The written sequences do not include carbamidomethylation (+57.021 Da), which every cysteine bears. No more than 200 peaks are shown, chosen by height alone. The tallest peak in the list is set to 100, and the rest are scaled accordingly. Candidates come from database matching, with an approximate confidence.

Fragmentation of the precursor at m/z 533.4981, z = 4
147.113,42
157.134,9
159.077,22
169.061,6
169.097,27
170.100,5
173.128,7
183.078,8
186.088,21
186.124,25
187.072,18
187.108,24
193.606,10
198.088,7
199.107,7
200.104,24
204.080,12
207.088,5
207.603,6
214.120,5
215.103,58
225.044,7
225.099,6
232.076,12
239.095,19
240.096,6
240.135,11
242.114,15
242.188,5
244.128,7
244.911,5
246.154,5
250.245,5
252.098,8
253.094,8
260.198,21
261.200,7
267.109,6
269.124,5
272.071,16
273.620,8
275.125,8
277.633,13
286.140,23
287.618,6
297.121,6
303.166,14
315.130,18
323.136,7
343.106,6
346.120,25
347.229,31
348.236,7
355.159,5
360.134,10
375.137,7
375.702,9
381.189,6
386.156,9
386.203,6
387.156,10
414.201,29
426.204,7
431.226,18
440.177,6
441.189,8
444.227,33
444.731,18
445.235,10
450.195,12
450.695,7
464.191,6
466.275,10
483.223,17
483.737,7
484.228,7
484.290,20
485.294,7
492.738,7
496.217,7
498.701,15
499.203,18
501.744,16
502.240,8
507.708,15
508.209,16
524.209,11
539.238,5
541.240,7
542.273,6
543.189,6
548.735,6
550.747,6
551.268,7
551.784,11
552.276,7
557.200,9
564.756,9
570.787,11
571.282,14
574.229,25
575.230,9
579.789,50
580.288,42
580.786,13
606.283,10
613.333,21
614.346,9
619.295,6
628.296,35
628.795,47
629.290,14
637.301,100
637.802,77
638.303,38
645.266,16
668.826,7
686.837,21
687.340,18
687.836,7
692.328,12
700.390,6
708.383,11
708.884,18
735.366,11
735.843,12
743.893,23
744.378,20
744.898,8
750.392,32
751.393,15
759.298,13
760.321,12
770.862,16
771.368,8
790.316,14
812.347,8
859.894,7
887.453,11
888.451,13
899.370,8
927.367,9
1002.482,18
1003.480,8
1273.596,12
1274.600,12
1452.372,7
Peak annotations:
mz,ion
147.113,y1
260.198,y2
347.229,y3
484.290,y4
613.333,y5
750.392,y6
375.702,y6^2+
887.453,y7
444.227,y7^2+
1002.482,y8
501.744,y8^2+
579.789,y10^2+
1273.596,y11
637.301,y11^2+
686.837,y12^2+
215.103,b2
286.140,b3
414.201,b4
574.229,b5
645.266,b6
242.188,y2-H2O
466.275,y4-H2O
492.738,y8-H2O^2+
542.273,y9-H2O^2+
570.787,y10-H2O^2+
571.282,y10-NH3^2+
628.296,y11-H2O^2+
628.795,y11-NH3^2+
770.862,y14-NH3^2+
557.200,b5-NH3
187.108,a2
386.203,a4
159.077,internal-DA-CO
186.088,internal-AN
186.124,internal-NV-CO
187.072,internal-DA
200.104,internal-AQ
204.080,internal-CA-CO
207.088,internal-HS-H2O
214.120,internal-NV
225.099,internal-HS
232.076,internal-CA
253.094,internal-DH
267.109,internal-HE
275.125,internal-HH
315.130,internal-DAQ
346.120,internal-CAN
360.134,internal-AQC
387.156,internal-DGVD
261.200,y2 isotope
348.236,y3 isotope
444.731,y7^2+ isotope
445.235,y7^2+ 2nd isotope
485.294,y4 isotope
575.230,b5 isotope
580.288,y10^2+ isotope
580.786,y10^2+ 2nd isotope
637.802,y11^2+ isotope
638.303,y11^2+ 2nd isotope
687.340,y12^2+ isotope
687.836,y12^2+ 2nd isotope
751.393,y6 isotope
771.368,y14-NH3^2+ isotope
1003.480,y8 isotope
1274.600,y11 isotope
Candidate: VDAQCANVDGVDHHEHSIK
Chance of being right: 0.99
Calculated mass: 2129.9549 Da
Error: +4.0 ppm
Bond coverage: 16 of 18
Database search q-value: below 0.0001

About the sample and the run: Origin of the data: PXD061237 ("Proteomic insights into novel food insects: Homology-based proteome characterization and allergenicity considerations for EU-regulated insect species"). Recorded for this sample: material: dried whole insect powder. enzyme=trypsin. The measurements were made on Q Exactive HF.